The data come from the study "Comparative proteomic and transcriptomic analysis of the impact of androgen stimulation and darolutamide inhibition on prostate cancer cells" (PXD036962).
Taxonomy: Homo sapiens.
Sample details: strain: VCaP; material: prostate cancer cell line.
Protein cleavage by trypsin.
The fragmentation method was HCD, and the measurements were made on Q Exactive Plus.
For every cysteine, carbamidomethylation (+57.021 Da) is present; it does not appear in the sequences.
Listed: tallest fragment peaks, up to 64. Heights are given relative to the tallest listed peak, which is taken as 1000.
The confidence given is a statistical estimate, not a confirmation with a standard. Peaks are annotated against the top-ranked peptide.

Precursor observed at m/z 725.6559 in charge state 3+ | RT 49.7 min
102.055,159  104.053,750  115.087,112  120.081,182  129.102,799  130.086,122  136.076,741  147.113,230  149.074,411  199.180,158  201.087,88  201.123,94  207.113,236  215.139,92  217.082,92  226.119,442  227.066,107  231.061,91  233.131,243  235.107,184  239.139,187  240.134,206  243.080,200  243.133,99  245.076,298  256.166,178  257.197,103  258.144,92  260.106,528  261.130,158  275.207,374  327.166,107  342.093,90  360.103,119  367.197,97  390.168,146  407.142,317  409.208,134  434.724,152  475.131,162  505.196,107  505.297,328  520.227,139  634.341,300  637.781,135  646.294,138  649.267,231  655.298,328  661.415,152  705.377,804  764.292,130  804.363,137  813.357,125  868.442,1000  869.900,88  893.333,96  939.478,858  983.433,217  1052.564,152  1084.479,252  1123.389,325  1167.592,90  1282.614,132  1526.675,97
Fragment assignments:
y1 +K 147.113
y2 +K 275.207
y4 +TE 505.297
y5 +E 634.341
y6 +A 705.377
y7 +Y 868.442
y7^2 434.724
y8 +A 939.478
y9 +L 1052.564
y10 +D 1167.592
y11 +D 1282.614
y13 +DE 1526.675
b2 +MQ 260.106
b3 +M[Oxidation] 407.142
b4 +L 520.227
b5 +E 649.267
b6 +D 764.292
b7 +E 893.333
b9 +DD 1123.389
y1-H2O 129.102
y1-NH3 130.086
y2-H2O 257.197
b2-NH3 243.080
int(AE) 201.087
int(AY-CO) 207.113
int(LE-CO) 215.139
int(ED-CO) 217.082
int(ED-H2O) 227.066
int(DD) 231.061
int(AY) 235.107
int(EK-H2O) 240.134
int(LE) 243.133
int(ED) 245.076
int(EK) 258.144
int(DED-H2O) 342.093
int(DED) 360.103
int(M[Oxidation]LE) 390.168
int(DEDD) 475.131
int(M[Oxidation]LED) 505.196
immonium E 102.055
immonium M 104.053
immonium Y 136.076
Putative peptide: MQM[Oxidation]LEDEDDLAYAETEKK
Est. probability: 99%
Next best: none in contention
Elemental formula: C90H143N21O37S2
Error: +2.9 ppm
Explained intensity: 74%
Bond coverage: 15 of 17
Source protein: Cytoplasmic dynein 1 heavy chain 1 (DYNC1H1, Q14204)
Residues: 4346-4363
Measured neutral mass: 2173.946 Da
Stretches of unproven order: M1-Q2, T15-E16